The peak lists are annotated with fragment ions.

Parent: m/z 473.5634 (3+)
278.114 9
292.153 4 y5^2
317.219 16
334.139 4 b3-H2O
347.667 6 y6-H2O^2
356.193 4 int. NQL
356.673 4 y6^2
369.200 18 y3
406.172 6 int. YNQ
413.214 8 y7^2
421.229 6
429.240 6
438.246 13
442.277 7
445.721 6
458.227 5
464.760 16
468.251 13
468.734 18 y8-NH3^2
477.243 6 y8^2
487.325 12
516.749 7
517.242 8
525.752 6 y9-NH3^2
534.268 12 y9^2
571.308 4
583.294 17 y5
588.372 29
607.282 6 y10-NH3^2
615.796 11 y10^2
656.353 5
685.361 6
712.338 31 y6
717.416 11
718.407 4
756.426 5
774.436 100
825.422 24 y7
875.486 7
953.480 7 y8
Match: STYNQLEDVHGR
Confidence in the match: strong, 90%
Mods: none
Calculated monoisotopic mass: 1417.6586 Da
Intensity explained: 39%
Source protein: DUF1611 domain-containing protein (MXAN_5109, Q1D260)
Protein's organism: Myxococcus xanthus
Further peaks fit a co-eluting peptide: ATGETGIIGK (2+, m/z 473.76): 317.219 is y3 | 487.325 is y5 | 588.372 is y6 | 717.416 is y7 | 774.436 is y8 | 875.486 is y9

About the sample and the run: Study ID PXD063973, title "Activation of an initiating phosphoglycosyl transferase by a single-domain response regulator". Sample origin: Myxococcus xanthus DK 1622. The sample: strain: DK1622 background; material: cells. Proteins were proteolysed with trypsin. MS2 spectra: HCD, acquired on Orbitrap Exploris 480.